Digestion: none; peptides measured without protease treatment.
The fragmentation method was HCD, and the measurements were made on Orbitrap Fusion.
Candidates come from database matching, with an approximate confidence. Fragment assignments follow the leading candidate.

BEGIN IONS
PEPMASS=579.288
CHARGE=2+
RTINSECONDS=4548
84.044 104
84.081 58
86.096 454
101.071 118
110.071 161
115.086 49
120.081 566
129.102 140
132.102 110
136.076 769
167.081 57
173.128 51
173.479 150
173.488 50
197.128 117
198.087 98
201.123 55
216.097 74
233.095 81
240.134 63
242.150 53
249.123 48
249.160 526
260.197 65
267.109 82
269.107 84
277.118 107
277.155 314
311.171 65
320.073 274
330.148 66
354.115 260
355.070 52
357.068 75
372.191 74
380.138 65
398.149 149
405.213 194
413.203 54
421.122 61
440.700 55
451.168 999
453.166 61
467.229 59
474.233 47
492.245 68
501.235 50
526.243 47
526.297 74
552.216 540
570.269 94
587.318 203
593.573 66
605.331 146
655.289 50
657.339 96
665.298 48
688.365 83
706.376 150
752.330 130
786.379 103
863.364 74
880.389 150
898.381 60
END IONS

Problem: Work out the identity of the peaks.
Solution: y1 at 132.102; y2 at 260.197; y4 at 526.297; y5 at 657.339; y6 at 786.379; y7++ at 467.229; b3 at 372.191; b4 at 501.235; b7 at 898.381; a1 at 84.044; a2 at 197.128; int(EMH-H2O) at 380.138; int(EMH) at 398.149; int(MHEK) at 526.243; Imm-K-NH3 at 84.081; Imm-L/I at 86.096; Imm-Q at 101.071; Imm-H at 110.071; Imm-F at 120.081

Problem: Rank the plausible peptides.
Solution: (pyro)-QLFEMHEKL (0.99)

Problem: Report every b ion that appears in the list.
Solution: b3, b4 and b7.